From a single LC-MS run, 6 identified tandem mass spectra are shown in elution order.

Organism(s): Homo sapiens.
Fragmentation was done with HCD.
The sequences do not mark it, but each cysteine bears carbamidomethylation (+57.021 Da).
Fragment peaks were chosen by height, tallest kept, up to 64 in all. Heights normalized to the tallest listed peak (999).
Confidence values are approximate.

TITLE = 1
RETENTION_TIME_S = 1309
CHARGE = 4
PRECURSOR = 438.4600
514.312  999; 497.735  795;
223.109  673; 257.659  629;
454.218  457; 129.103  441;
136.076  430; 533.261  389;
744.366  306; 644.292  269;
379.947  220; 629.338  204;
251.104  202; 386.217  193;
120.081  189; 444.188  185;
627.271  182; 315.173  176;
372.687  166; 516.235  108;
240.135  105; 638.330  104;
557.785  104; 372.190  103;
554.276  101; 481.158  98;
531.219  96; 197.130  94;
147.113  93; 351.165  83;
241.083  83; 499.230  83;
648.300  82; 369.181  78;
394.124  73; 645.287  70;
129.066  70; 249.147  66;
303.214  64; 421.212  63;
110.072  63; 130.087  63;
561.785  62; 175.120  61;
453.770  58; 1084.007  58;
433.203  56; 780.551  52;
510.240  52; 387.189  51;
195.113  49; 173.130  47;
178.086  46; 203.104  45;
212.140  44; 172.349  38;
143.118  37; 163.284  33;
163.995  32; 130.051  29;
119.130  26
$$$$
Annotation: y1 +K 147.113; y2 +R 303.214; y4 +PN 514.312; y4++ 257.659; y5 +D 629.338; y5++ 315.173; y6 +D 744.366; y6++ 372.687; y7++ +Y 454.218; y8++ +S 497.735; y9++ +L 554.276; b3 +KEE 387.189; b4 +E 516.235; b5 +Q 644.292; y1-H2O 129.103; y1-NH3 130.087; y4-NH3++ 249.147; b2-H2O 240.135; b3-H2O 369.181; internal-SY-CO 223.109; internal-SY 251.104; internal-YDD 394.124; internal-SYDD 481.158; immonium Y 136.076
Candidate: KEEEQLSYDDPNRK
Estimated confidence: good
Monoisotopic mass: 1749.8170 Da
Bond coverage: 10 of 13
Protein: Intraflagellar transport protein 70A (IFT70A, Q86WT1)
Position in protein: 526-539

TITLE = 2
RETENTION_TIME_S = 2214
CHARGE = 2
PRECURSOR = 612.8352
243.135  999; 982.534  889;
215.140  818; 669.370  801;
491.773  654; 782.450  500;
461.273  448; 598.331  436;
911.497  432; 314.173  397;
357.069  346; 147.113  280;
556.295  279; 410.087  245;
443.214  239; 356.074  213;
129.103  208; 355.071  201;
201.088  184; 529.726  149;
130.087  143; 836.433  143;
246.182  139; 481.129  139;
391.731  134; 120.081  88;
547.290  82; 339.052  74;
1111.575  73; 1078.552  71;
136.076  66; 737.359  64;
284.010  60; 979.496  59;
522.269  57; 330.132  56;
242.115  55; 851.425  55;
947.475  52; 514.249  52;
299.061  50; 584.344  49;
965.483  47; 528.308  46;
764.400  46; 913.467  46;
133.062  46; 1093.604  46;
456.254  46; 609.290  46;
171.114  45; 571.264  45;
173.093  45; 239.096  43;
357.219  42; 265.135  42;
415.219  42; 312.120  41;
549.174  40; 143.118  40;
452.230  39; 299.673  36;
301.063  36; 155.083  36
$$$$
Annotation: y1 +K 147.113; y2 +V 246.182; y4 +SQ 461.273; y5 +H 598.331; y5++ 299.673; y6 +A 669.370; y7 +I 782.450; y7++ 391.731; y8 +E 911.497; y8++ 456.254; y9 +A 982.534; y9++ 491.773; y10 +E 1111.575; b2 +LE 243.135; b3 +A 314.173; b4 +E 443.214; b5 +I 556.295; b7 +AH 764.400; b8 +S 851.425; b9 +Q 979.496; b10 +V 1078.552; y1-H2O 129.103; y1-NH3 130.087; y3-NH3 357.219; y10-H2O++ 547.290; a2 215.140; a4 415.219; a5 528.308; internal-EA-CO 173.093; internal-EA 201.088; internal-EAE-H2O 312.120; internal-EAE 330.132; internal-HSQV 452.230
Candidate: LEAEIAHSQVK
Estimated confidence: firm
Monoisotopic mass: 1223.6510 Da
Bond coverage: 10 of 10
Protein: Intraflagellar transport protein 74 homolog (IFT74, Q96LB3)
Position in protein: 261-271

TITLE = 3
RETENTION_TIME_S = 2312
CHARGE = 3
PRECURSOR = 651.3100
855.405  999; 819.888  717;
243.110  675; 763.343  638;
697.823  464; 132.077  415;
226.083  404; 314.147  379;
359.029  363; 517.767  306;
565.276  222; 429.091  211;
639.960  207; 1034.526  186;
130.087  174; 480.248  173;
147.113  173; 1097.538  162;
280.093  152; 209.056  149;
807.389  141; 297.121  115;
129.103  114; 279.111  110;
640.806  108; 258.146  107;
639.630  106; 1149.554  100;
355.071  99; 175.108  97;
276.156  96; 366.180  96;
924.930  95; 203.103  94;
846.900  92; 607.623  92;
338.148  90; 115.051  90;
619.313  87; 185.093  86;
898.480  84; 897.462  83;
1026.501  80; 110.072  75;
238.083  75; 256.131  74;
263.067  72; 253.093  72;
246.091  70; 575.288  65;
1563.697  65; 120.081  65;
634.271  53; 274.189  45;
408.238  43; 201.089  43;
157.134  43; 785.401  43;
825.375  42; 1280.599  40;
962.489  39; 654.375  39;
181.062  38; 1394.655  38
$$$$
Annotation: y1 +K 147.113; y2 +E 276.156; y4 +GF 480.248; y7 +PTE 807.389; y9 +AR 1034.526; y9++ 517.767; y10 +D 1149.554; y10++ 575.288; y11 +M 1280.599; y11++ 640.806; y12 +N 1394.655; y12++ 697.823; y13++ +M 763.343; y14++ +L 819.888; y15++ +A 855.405; b2 +NQ 243.110; b3 +A 314.147; y1-H2O 129.103; y1-NH3 130.087; y2-H2O 258.146; y15-NH3++ 846.900; b2-NH3 226.083; b3-NH3 297.121; internal-MN 246.091; immonium F 120.081
Candidate: NQALMNMDARPTEGFEK
Estimated confidence: firm
Monoisotopic mass: 1950.8928 Da
Bond coverage: 11 of 16

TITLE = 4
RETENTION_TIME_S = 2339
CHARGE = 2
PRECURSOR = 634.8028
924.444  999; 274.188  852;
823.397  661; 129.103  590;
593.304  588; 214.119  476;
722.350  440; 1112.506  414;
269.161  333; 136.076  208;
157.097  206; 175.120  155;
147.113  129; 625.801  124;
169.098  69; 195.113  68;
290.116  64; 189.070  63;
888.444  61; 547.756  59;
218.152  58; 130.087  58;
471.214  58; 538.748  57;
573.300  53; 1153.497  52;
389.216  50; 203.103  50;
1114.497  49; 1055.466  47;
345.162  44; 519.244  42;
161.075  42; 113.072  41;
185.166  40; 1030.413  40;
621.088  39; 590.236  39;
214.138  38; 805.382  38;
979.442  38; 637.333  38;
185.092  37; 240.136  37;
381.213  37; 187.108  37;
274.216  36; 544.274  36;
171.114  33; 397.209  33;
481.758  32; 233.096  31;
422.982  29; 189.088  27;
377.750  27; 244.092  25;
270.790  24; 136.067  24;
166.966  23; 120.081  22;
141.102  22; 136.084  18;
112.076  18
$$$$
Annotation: y1 +R 175.120; y2 +V 274.188; y3 +D 389.216; y5 +GF 593.304; y6 +E 722.350; y7 +T 823.397; y8 +T 924.444; y10 +GM 1112.506; b2 +GV 157.097; b3 +G 214.119; b4 +M 345.162; y7-H2O 805.382; y9-H2O++ 519.244; y10-H2O++ 547.756; a2 129.103; precursor-H2O++ 625.801; internal-GM-CO 161.075; internal-TT-H2O 185.092; internal-GM 189.070; internal-TT 203.103; internal-MT 233.096; internal-GMT 290.116; immonium F 120.081
Candidate: GVGMTTEGFDVR
Estimated confidence: firm
Monoisotopic mass: 1267.5867 Da
Bond coverage: 9 of 11
Protein: Intraflagellar transport protein 70A (IFT70A, Q86WT1)
Position in protein: 226-237

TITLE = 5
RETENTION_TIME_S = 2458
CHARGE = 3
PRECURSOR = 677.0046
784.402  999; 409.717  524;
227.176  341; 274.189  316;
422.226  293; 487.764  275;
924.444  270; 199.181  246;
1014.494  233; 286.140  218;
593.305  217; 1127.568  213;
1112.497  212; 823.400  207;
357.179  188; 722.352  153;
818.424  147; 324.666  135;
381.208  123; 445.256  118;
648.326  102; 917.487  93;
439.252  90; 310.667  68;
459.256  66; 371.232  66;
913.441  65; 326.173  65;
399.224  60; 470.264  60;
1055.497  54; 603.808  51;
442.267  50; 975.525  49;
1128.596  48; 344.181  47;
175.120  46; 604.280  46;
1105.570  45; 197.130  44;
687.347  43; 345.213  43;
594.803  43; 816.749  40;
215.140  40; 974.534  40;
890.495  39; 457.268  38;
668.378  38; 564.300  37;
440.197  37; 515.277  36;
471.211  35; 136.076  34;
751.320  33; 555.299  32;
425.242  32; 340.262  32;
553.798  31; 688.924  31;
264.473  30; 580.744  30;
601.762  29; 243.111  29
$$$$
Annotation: y1 +R 175.120; y2 +V 274.189; y5 +GFD 593.305; y6 +E 722.352; y7 +T 823.400; y8 +T 924.444; y9 +M 1055.497; y10 +G 1112.497; b3 +RQH 422.226; b5 +PE 648.326; b5++ 324.666; b6++ +L 381.208; b7 +G 818.424; b7++ 409.717; b8 +V 917.487; b8++ 459.256; b9 +G 974.534; b9++ 487.764; b10 +M 1105.570; b11++ +T 603.808; b11-H2O++ 594.803; internal-ELGV 399.224
Candidate: RQHPELGVGMTTEGFDVR
Estimated confidence: firm
Monoisotopic mass: 2027.9847 Da
Bond coverage: 12 of 17
Protein: Intraflagellar transport protein 70A (IFT70A, Q86WT1)
Position in protein: 220-237

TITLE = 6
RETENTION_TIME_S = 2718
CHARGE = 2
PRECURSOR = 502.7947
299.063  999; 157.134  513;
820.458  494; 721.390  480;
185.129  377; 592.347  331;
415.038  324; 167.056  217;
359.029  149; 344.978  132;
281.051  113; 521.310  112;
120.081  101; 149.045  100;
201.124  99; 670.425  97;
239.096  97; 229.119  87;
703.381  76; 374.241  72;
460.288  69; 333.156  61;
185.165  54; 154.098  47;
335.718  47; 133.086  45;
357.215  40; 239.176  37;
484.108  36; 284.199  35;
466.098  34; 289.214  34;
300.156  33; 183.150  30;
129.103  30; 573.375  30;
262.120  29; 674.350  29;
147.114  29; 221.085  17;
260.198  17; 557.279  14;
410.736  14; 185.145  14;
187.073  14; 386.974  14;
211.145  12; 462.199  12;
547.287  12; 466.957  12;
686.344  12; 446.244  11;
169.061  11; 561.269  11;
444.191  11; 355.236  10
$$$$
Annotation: y1 +K 147.114; y2 +L 260.198; y3 +N 374.241; y4 +F 521.310; y5 +A 592.347; y6 +E 721.390; y7 +V 820.458; y7++ 410.736; b2 +AL 185.129; b3 +V 284.199; y1-H2O 129.103; y3-NH3 357.215; y6-H2O 703.381; a2 157.134; internal-VE-CO 201.124; internal-VE 229.119; internal-FN 262.120; internal-VEA 300.156; internal-AFN 333.156; internal-AFNL 446.244; internal-EAFN 462.199; immonium F 120.081
Candidate: ALVEAFNLK
Estimated confidence: firm
Monoisotopic mass: 1003.5702 Da
Bond coverage: 7 of 8